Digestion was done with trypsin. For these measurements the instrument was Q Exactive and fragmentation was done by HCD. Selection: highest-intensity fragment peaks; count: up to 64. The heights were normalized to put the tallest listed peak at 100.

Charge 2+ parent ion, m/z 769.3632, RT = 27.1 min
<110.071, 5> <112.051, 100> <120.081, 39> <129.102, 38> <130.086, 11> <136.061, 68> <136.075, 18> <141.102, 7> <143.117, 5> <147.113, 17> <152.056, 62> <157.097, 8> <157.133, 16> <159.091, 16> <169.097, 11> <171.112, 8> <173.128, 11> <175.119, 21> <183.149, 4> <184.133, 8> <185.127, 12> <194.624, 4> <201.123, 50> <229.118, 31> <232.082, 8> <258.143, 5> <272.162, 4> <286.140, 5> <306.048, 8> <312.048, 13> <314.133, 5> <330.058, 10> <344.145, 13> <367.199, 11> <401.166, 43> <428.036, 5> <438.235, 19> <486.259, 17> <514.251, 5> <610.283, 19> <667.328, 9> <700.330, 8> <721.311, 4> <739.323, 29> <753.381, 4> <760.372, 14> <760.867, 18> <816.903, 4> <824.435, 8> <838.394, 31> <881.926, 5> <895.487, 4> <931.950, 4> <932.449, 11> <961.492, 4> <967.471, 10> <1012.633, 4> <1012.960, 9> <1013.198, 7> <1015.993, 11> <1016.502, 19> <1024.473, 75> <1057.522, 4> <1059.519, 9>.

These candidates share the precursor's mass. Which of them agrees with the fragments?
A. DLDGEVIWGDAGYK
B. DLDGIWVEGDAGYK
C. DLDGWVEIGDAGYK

DLDGIWVEGDAGYK, listed as B. Matched b and y fragment ions: 7 for A, 12 for B and 7 for C.

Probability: 0.99
Fragment annotation: 129.102 -> y1-H2O | 130.086 -> y1-NH3 | 136.075 -> imm. Y | 147.113 -> y1 | 159.091 -> imm. W | 201.123 -> a2 | 229.118 -> b2 | 286.140 -> internal-LDG | 344.145 -> b3 | 367.199 -> y3 | 401.166 -> b4 | 438.235 -> y4 | 486.259 -> a5 | 514.251 -> b5 | 610.283 -> y6 | 700.330 -> b6 | 721.311 -> y7-H2O | 739.323 -> y7 | 838.394 -> y8 | 1024.473 -> y9